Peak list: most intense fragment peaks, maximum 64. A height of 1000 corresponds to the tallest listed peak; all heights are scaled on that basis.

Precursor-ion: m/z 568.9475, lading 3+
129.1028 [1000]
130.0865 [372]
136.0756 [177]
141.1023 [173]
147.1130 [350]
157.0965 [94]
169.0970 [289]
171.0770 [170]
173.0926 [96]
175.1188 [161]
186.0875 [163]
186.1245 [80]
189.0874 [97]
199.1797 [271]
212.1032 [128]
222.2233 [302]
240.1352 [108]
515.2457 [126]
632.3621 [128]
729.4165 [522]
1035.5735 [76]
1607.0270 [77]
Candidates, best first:
1. KEEGAEGSTSPATEALK (0.90)
Formula: C70H117N19O30; Precursor error: -0.4 ppm; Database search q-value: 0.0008; Source protein: RRM domain-containing protein (SMACR_04785, A0A8S9A4D6); Position in protein: 177-193
Interpreted peaks:
129.1028	y1-18
130.0865	y1-17
147.1130	y1
240.1352	b2-18
515.2457	b5
632.3621	y6
729.4165	y7

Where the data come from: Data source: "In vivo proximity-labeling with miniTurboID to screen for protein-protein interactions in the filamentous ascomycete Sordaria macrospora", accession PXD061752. Organism(s): Sordaria macrospora. Conditions of this sample: material: mycelium, biotin affinity-enriched proteins; medium: Biomalt maize medium. Enzyme used for proteolysis: trypsin. Spectra from Q Exactive HF. Peaks come from MaxQuant's processed lists, in which most multiply charged fragments are given as 1+.